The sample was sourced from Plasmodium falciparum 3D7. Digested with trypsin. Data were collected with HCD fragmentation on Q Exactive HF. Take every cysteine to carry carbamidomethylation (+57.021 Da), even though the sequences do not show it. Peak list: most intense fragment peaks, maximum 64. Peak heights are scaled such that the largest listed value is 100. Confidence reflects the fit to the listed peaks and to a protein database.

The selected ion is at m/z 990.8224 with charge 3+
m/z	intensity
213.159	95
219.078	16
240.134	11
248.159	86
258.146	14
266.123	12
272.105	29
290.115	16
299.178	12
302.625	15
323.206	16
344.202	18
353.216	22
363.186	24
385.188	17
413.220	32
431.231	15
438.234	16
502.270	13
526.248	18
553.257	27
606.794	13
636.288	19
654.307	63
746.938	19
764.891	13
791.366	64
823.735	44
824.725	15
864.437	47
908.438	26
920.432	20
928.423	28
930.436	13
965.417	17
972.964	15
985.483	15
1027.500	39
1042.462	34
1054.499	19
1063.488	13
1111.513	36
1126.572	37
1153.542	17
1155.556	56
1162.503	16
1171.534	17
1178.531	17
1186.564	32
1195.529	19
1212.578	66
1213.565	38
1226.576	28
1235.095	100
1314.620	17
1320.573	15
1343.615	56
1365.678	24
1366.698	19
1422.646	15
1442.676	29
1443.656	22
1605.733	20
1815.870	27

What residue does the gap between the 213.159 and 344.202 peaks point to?
Delta = 131.043; match: methionine (M) (residue mass 131.040).

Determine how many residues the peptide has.
The peptide has 26 residues.

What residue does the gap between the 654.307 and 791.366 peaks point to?
The residue mass of histidine (H) is 137.059, which matches the gap of 137.059.

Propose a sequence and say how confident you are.
VIMSAPPKDDTPIYVMGINHHQYDTK, probability 0.99

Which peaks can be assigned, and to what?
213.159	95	b2
219.078	16	internal MS
240.134	11	?
248.159	86	y2
258.146	14	?
266.123	12	internal HQ
272.105	29	internal MSA-18
290.115	16	internal MSA
299.178	12	?
302.625	15	?
323.206	16	internal PPK
344.202	18	b3
353.216	22	?
363.186	24	y3
385.188	17	?
413.220	32	b4-18
431.231	15	b4
438.234	16	internal PPKD
502.270	13	b5
526.248	18	y4
553.257	27	internal PPKDD
606.794	13	y10(2+)
636.288	19	y5-18
654.307	63	y5
746.938	19	?
764.891	13	b14(2+)
791.366	64	y6
823.735	44	?
824.725	15	?
864.437	47	?
908.438	26	b17(2+)
920.432	20	?
928.423	28	y7
930.436	13	?
965.417	17	?
972.964	15	?
985.483	15	?
1027.500	39	?
1042.462	34	y8
1054.499	19	?
1063.488	13	?
1111.513	36	?
1126.572	37	?
1153.542	17	?
1155.556	56	b11
1162.503	16	?
1171.534	17	?
1178.531	17	?
1186.564	32	y20(2+)
1195.529	19	y10-17
1212.578	66	y10
1213.565	38	?
1226.576	28	y21-17(2+)
1235.095	100	y21(2+)
1314.620	17	?
1320.573	15	?
1343.615	56	y11
1365.678	24	?
1366.698	19	?
1422.646	15	?
1442.676	29	y12
1443.656	22	?
1605.733	20	y13
1815.870	27	b17

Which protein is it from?
Glyceraldehyde-3-phosphate dehydrogenase (PF3D7_1462800, Q8IKK7), residues 119 to 144.